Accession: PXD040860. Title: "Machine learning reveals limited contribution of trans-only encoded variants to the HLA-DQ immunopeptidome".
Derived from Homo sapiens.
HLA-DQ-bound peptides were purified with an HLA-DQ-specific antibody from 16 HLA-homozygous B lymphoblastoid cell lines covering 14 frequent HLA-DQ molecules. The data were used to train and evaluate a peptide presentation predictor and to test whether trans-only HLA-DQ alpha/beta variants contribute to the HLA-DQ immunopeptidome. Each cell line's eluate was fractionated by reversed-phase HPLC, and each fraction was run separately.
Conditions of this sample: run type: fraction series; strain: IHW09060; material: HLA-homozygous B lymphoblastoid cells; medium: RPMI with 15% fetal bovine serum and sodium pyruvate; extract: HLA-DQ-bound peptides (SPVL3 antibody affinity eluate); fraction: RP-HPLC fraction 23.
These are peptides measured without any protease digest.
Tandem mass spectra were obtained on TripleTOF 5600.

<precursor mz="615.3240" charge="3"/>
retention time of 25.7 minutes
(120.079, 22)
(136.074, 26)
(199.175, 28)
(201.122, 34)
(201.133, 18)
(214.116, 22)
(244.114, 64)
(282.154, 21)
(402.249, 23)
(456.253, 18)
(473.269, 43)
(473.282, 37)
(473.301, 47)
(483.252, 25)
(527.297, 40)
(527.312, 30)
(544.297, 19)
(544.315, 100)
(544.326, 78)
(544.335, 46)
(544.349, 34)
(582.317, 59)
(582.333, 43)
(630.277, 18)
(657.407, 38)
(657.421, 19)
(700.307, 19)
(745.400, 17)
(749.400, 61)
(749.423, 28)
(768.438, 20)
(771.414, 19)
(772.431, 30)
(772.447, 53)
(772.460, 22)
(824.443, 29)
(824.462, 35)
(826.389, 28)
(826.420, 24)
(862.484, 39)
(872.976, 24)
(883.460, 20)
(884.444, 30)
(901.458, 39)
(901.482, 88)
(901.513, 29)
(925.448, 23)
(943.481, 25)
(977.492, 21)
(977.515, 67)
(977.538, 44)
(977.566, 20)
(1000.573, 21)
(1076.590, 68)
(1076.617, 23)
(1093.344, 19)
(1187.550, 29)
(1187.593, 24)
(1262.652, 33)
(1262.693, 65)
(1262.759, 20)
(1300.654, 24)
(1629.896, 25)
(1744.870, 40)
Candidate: IISEGNETVEDIAARLN, 0.90
Modifications: none
Chemical formula: C77H130N22O30
Explained intensity: 27%
Bonds covered: 7 of 16
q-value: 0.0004
Residues the ladder does not order: I1-T8, R15-N17
Annotated peaks:
(120.079, 22) "none"
(136.074, 26) "none"
(199.175, 28) "a2"
(201.122, 34) "none"
(201.133, 18) "none"
(214.116, 22) "none"
(244.114, 64) "none"
(282.154, 21) "none"
(402.249, 23) "y3"
(456.253, 18) "y4-NH3"
(473.269, 43) "none"
(473.282, 37) "y4"
(473.301, 47) "none"
(483.252, 25) "none"
(527.297, 40) "y5-NH3"
(527.312, 30) "none"
(544.297, 19) "none"
(544.315, 100) "y5"
(544.326, 78) "none"
(544.335, 46) "none"
(544.349, 34) "none"
(582.317, 59) "none"
(582.333, 43) "none"
(630.277, 18) "none"
(657.407, 38) "y6"
(657.421, 19) "none"
(700.307, 19) "none"
(745.400, 17) "none"
(749.400, 61) "none"
(749.423, 28) "none"
(768.438, 20) "none"
(771.414, 19) "none"
(772.431, 30) "y7"
(772.447, 53) "none"
(772.460, 22) "none"
(824.443, 29) "none"
(824.462, 35) "none"
(826.389, 28) "b8-H2O"
(826.420, 24) "none"
(862.484, 39) "none"
(872.976, 24) "none"
(883.460, 20) "y8-H2O"
(884.444, 30) "y8-NH3"
(901.458, 39) "none"
(901.482, 88) "y8"
(901.513, 29) "none"
(925.448, 23) "b9-H2O"
(943.481, 25) "b9"
(977.492, 21) "none"
(977.515, 67) "none"
(977.538, 44) "none"
(977.566, 20) "none"
(1000.573, 21) "y9"
(1076.590, 68) "none"
(1076.617, 23) "none"
(1093.344, 19) "none"
(1187.550, 29) "b11"
(1187.593, 24) "none"
(1262.652, 33) "none"
(1262.693, 65) "none"
(1262.759, 20) "none"
(1300.654, 24) "b12"
(1629.896, 25) "none"
(1744.870, 40) "none"